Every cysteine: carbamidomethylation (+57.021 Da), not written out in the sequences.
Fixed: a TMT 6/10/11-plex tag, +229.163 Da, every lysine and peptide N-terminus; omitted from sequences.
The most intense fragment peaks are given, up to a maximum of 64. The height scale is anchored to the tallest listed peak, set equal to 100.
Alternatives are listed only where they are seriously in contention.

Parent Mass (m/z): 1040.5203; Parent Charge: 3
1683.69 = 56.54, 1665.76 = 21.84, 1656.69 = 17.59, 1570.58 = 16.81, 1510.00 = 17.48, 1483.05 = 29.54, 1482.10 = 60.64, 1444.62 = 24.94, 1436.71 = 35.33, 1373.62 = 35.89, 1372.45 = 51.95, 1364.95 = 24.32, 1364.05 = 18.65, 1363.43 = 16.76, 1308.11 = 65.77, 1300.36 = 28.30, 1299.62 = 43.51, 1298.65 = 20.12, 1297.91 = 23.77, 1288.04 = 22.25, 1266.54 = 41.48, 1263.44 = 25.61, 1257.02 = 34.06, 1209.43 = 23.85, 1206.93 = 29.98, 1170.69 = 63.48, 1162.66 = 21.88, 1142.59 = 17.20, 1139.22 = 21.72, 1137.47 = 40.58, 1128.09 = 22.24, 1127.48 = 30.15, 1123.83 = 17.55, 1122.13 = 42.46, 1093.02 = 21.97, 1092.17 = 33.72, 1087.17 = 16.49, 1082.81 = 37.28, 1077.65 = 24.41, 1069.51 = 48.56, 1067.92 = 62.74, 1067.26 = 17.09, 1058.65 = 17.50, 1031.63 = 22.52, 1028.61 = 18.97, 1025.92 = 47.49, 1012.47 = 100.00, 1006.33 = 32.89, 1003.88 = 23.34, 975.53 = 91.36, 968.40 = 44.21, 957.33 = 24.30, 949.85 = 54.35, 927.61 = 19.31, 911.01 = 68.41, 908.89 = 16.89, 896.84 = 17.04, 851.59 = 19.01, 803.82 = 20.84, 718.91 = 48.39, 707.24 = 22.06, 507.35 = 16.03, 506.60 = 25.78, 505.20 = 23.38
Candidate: FQPSFLGMESCGIHETTFNSIMK (0.99)
PTMs: only the fixed ones
Theoretical neutral mass: 3118.5332 Da
Mass error: +1.9 ppm
Backbone bonds with an ion: 14 of 22
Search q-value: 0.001
Neutral mass: 3118.539 Da
Specificity: one end was not made by the enzyme
Order not fixed by the main ion series: F1-Q2, P3-F5, L6-G7, S10-C11, F18-N19, S20-I21, M22-K23
Fragment ions:
- 975.53: b15 2+
- 911.01: b14 2+
- 1308.11: y21 2+
- 1170.69: y8
- 1683.69: b13
- 1372.45: b22 2+ or y22 2+
- 1069.51: y7
- 718.91: y10 2+
- 1025.92: b16 2+
- 968.40: y6
- 1299.62: y9
- 1266.54: b9
- 1137.47: b8
- 1436.71: y10
- 1006.33: b7
- 1206.93: b19 2+ or y19-H2O 2+
- 505.20: b2
- 707.24: y4
- 1665.76: b13-H2O
- 803.82: y12 2+
- 927.61: y14 2+
- 1142.59: y18 2+
- 1570.58: b12
- 507.35: y2

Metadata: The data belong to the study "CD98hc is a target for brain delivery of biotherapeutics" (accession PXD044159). The sample derives from Homo sapiens. Protease for the digest: trypsin. The peptide ions were fragmented by CID; the mass spectrometer was Orbitrap Fusion. Expect fragment mass errors of up to 0.5 m/z.